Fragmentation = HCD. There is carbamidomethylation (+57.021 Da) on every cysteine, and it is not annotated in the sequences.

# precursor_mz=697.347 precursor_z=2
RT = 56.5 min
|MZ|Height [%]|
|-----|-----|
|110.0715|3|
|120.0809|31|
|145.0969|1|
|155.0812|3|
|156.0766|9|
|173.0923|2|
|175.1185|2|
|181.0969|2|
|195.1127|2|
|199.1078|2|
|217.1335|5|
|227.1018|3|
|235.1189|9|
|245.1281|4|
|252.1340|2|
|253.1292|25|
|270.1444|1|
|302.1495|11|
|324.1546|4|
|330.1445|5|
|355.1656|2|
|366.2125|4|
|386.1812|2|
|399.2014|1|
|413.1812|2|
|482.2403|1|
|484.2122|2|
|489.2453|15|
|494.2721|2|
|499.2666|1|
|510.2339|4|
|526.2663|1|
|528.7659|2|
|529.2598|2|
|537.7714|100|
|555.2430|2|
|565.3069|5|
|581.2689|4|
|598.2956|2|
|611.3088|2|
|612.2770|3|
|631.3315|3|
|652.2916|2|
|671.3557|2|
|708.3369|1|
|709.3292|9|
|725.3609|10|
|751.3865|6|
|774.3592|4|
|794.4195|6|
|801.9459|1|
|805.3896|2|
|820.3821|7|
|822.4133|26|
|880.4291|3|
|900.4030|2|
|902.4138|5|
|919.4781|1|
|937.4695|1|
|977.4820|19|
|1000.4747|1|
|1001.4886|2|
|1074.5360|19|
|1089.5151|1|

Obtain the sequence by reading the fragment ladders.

In neutral form, the 2+ precursor at m/z 697.347 has a mass of 1392.679 Da.

y series from the C-terminal end, starting value H2O + H+ (19.018):
y1 156.0766: +137.0588 = H
y2 253.1292: +97.0526 = P
y3 366.2125: +113.0833 = L/I
y4 494.2721: +128.0596 = Q
y5 565.3069: +71.0348 = A
y6 751.3865: +186.0796 = W
y7 880.4291: +129.0426 = E
y8 977.4820: +97.0529 = P
y9 1074.5360: +97.0540 = P
Taking the last y ion from MH+ leaves 319.15 = a gap consistent with R + Y

Together the steps give (319.15 Da)PPEWAQLPH, with each open stretch written as its mass. Each L may be isoleucine.

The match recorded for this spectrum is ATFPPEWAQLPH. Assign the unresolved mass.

The gap of 319.15 is ATF, calculated 319.153.
Whole peptide: calculated 1392.683 Da, measured 1392.679.

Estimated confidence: 99%
Fragment assignments:
537.7714,y9 2+
120.0809,imm. F
253.1292,y2
977.4820,y8
1074.5360,y9
489.2453,y8 2+
302.1495,b3-H2O
725.3609,internal PEWAQL
709.3292,internal PPEWAQ
235.1189,y2-H2O
156.0766,y1
751.3865,y6
217.1335,internal FP-CO
565.3069,y5
324.1546,internal PPE
581.2689,internal PPEWA
245.1281,internal FP
366.2125,y3
510.2339,internal PPEW
612.2770,internal PEWAQ
227.1018,internal PE
155.0812,b2-H2O
110.0715,imm. H
880.4291,y7
528.7659,y9-H2O 2+
413.1812,internal PEW
611.3088,y10 2+
173.0923,b2
199.1078,internal PE-CO
195.1127,internal PP
386.1812,internal WAQ
529.2598,y9-NH3 2+
494.2721,y4
145.0969,a2
499.2666,internal WAQL
399.2014,b4-H2O